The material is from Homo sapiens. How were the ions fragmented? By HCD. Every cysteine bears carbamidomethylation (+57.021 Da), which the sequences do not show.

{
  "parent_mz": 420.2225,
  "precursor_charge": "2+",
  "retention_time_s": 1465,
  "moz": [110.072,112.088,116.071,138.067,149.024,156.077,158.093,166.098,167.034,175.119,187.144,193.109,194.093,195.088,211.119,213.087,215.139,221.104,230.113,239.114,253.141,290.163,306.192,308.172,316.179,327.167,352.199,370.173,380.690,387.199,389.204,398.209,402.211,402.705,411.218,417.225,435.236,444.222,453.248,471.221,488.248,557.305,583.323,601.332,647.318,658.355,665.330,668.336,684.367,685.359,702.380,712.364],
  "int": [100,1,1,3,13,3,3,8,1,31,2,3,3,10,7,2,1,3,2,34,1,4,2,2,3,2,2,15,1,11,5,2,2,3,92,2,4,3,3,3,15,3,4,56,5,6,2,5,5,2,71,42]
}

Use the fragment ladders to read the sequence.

With a charge of 2+, the precursor at m/z 420.2225 amounts to 838.430 Da as a neutral molecule.

y ions read from the C-terminal end; the starting point is water plus a proton (19.018):
y1 175.119: +156.101 = R
y3 387.199: +212.080 = a gap that could be D + P
y4 488.248: +101.049 = T
y5 601.332: +113.084 = L/I
y6 702.380: +101.048 = T
From the last y ion up to MH+: 137.06 = H

From a start of one proton (1.007), the b ions read from the N-terminal end:
b2 239.114: +238.107 = a gap that could be H + T
b3 352.199: +113.085 = L/I
b4 453.248: +101.049 = T
b6 665.330: +212.082 = a gap that could be D + P
MH+ - H2O - last b ion: 156.10 = R

Putting the steps together: HTLT{212.082}R. This is not a full sequence. Leu and Ile weigh the same, so both are written L.

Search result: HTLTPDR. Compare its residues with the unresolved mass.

212.082 Da is PD, whose residues add up to 212.080.
Peptide mass: 838.430 Da (calculated).

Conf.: 0.98
Marked peaks:
110.072  Imm-H
411.218  parent-H2O++
702.380  y6
601.332  y5
239.114  b2
175.119  y1
370.173  y3-NH3
488.248  y4
387.199  y3
211.119  a2
647.318  b6-H2O
684.367  y6-H2O
435.236  b4-H2O
583.323  y5-H2O
221.104  b2-H2O
471.221  y4-NH3
158.093  y1-NH3
453.248  b4
665.330  b6
685.359  y6-NH3
213.087  internal PD
352.199  b3
187.144  internal TL-CO
112.088  Imm-R-NH3
215.139  internal TL